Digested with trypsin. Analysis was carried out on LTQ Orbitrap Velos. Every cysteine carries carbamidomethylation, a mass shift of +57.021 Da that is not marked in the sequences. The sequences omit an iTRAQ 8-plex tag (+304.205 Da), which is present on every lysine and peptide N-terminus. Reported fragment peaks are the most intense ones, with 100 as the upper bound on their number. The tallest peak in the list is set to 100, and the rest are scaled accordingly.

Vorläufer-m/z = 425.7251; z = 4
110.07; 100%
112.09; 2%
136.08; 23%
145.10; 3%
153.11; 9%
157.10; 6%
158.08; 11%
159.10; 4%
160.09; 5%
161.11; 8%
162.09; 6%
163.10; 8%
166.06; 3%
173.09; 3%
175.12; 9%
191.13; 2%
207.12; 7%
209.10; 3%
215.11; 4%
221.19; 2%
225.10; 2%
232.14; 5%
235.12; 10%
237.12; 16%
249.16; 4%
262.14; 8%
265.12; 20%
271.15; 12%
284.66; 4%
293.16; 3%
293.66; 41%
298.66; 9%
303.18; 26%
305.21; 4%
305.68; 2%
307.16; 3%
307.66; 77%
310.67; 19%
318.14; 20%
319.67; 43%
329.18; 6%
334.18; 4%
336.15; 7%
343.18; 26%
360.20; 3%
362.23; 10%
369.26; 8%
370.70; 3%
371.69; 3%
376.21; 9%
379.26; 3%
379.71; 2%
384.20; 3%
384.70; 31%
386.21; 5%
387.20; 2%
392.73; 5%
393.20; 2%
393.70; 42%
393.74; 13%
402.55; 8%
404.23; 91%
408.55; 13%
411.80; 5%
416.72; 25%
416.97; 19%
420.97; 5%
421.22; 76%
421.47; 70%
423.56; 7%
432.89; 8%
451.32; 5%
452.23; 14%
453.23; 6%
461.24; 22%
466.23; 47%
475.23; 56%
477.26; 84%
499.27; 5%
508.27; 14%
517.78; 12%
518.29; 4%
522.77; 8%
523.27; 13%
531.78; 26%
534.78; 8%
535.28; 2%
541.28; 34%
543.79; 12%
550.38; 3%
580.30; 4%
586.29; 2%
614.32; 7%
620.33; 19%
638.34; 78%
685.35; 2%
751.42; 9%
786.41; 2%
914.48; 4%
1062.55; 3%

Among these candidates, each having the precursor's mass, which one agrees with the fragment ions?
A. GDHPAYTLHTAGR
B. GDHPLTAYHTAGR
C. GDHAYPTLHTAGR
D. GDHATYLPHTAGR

D - GDHATYLPHTAGR. Count of matched b and y ions: 14 for A, 14 for B, 17 for C and 26 for D.

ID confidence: very high
Peak labels:
mz,ion
110.07,imm(H)
112.09,imm(R-NH3)
136.08,imm(Y)
145.10,internal AT-CO
173.09,internal AT
175.12,y1
207.12,internal PH-CO
209.10,internal HA
215.11,y2-NH3
232.14,y2
235.12,internal PH
237.12,internal TY-CO
262.14,y5-H2O++
265.12,internal TY
271.15,y5++
298.66,b3-H2O++
303.18,y3
307.66,b3++
310.67,y6-H2O++
318.14,internal ATY-H2O
319.67,y6++
334.18,b4-H2O++
336.15,internal ATY
343.18,b4++
362.23,b1
376.21,y7++
384.70,b5-H2O++
386.21,y4-H2O
387.20,y4-NH3
404.23,y4
408.55,y11+++
421.22,precursor-H2O++++
421.47,precursor-NH3++++
432.89,b9+++
466.23,b6-H2O++
475.23,b6++
477.26,b2
499.27,y9-H2O++
508.27,y9++
522.77,b7-H2O++
523.27,y5-H2O
531.78,b7++
534.78,y10-H2O++
535.28,y10-NH3++
541.28,y5
543.79,y10++
580.30,b8++
614.32,b3
620.33,y6-H2O
638.34,y6
685.35,b4
751.42,y7
786.41,b5
914.48,y8
1062.55,b7